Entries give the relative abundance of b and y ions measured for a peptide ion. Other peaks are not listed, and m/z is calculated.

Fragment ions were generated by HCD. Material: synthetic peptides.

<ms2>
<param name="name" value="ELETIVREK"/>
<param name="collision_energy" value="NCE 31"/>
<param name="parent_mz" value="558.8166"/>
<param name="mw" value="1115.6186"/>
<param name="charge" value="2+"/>
<peak_mz>147.1128 243.1339 276.1554 322.7081 372.1765 373.2320 432.2565 437.7533 473.2242 494.2953 531.3250 586.3083 644.4090 745.4567 841.4778 874.4993 970.5204 987.5833</peak_mz>
<intensity>0.07 0.36 0.05 0.03 0.09 0.17 0.32 0.30 0.06 0.20 0.76 0.01 0.52 0.96 0.03 1.00 0.08 0.03</intensity>
<ion>"y1" "b2" "y2" "y5²⁺" "b3" "y6²⁺" "y3" "y7²⁺" "b4" "y8²⁺" "y4" "b5" "y5" "y6" "b7" "y7" "b8" "y8"</ion>
</ms2>

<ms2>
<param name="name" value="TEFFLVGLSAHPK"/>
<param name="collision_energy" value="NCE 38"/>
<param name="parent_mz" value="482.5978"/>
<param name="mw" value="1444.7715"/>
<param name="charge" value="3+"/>
<peak_mz>147.1128 191.1159 231.0975 244.1656 270.1505 378.1660 381.2245 452.2616 525.2344 539.2936 638.3184 652.3777 709.3992 794.4083 808.4676 921.5516</peak_mz>
<intensity>0.29 0.07 0.98 0.70 0.05 0.77 0.36 0.15 0.21 0.80 0.07 0.14 1.00 0.04 0.33 0.13</intensity>
<ion>"y1" "y3²⁺" "b2" "y2" "y5²⁺" "b3" "y3" "y4" "b4" "y5" "b5" "y6" "y7" "b7" "y8" "y9"</ion>
</ms2>

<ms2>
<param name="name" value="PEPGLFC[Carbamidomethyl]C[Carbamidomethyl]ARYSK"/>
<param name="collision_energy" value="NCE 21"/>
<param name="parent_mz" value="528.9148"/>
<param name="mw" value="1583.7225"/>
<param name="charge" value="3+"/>
<peak_mz>147.1128 199.1077 227.1026 234.1448 381.1768 472.7075 494.2609 546.2417 602.7837 631.2944 679.8209 719.8157 744.3421 944.4077</peak_mz>
<intensity>0.01 0.11 0.25 0.01 0.04 0.01 0.01 0.01 0.01 0.01 1.00 0.01 0.04 0.01</intensity>
<ion>"y1" "y3²⁺" "b2" "y2" "b4" "y7²⁺" "b5" "y8²⁺" "y9²⁺" "y10²⁺" "y11²⁺" "b12²⁺" "y12²⁺" "y7"</ion>
</ms2>

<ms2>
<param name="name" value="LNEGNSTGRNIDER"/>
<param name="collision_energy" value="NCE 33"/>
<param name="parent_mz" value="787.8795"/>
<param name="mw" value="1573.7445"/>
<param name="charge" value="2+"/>
<peak_mz>175.1190 228.1343 304.1616 357.1768 419.1885 524.2625 532.2725 609.7947 646.3155 674.3160 731.3375 929.4435 1043.4865 1156.5706 1271.5974 1400.6400</peak_mz>
<intensity>0.16 0.05 1.00 0.01 0.02 0.01 0.01 0.12 0.02 0.01 0.01 0.02 0.01 0.02 0.72 0.06</intensity>
<ion>"y1" "b2" "y2" "b3" "y3" "y9²⁺" "y4" "y11²⁺" "y5" "y12²⁺" "y13²⁺" "b9" "b10" "b11" "b12" "b13"</ion>
</ms2>